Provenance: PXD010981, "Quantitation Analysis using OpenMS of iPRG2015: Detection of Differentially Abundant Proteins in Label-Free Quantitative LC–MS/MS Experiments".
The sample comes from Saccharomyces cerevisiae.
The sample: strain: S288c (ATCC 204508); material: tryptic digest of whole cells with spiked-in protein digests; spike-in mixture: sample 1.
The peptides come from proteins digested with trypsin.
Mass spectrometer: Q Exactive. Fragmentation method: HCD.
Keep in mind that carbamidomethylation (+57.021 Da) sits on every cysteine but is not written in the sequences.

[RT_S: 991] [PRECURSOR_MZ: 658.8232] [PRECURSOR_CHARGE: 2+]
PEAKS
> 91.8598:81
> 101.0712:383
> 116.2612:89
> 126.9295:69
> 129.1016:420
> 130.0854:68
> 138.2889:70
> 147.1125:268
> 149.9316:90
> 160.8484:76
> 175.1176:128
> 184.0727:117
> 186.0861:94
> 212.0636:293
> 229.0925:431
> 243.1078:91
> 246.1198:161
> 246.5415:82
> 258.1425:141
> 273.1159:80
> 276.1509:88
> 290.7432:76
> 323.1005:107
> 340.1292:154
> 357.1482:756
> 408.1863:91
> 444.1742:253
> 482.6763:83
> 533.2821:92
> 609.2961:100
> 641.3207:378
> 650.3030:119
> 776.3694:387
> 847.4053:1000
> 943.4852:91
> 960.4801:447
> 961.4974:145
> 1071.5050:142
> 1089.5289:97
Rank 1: NNQIANEEKEK
Reliability: 0.99
Calculated monoisotopic mass: 1315.6368 Da
Backbone bonds with an ion: 7 of 10
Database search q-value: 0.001
Source protein: Vacuolar aminopeptidase 1 (APE1, P14904)
Position in protein: 25-35
Order not shown by the fragments: N6-E7, E8-K9
Fragment matches: 147.1125 y1, 276.1509 y2, 533.2821 y4, 776.3694 y6, 847.4053 y7, 960.4801 y8, 229.0925 b2, 357.1482 b3, 129.1016 y1-H2O, 130.0854 y1-NH3, 258.1425 y2-H2O, 1071.5050 y9-NH3, 212.0636 b2-NH3, 340.1292 b3-NH3, 650.3030 parent-NH3++, 186.0861 internal AN, 243.1078 internal NQ, 101.0712 Q immonium